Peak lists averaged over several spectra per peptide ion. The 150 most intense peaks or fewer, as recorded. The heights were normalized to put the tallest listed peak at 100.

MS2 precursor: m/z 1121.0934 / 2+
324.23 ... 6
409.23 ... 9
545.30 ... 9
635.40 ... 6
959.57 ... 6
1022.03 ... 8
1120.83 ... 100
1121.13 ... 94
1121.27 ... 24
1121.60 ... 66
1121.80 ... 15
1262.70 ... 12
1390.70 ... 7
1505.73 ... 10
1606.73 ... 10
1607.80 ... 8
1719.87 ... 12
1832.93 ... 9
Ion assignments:
- 545.30: y5
- 959.57: y9
- 1390.70: y13
- 1505.73: y14
- 1606.73: y15
- 1719.87: y16
- 1832.93: y17
- 1022.03: y19^2
- 409.23: b4
- 635.40: b6
Peptide matches:
1) PTPIILTDQGMDLTSLAVEAR (prob. 0.90)
Share of listed intensity explained: 21% | Bonds covered: 8 of 20 | Organism: Rattus norvegicus | Residues whose order the peaks leave open: P1-T2, P3-I4, Q9-D12, L13-L16, A17-R21

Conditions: Sample source (organism): Rattus norvegicus. Fragmentation method: CID.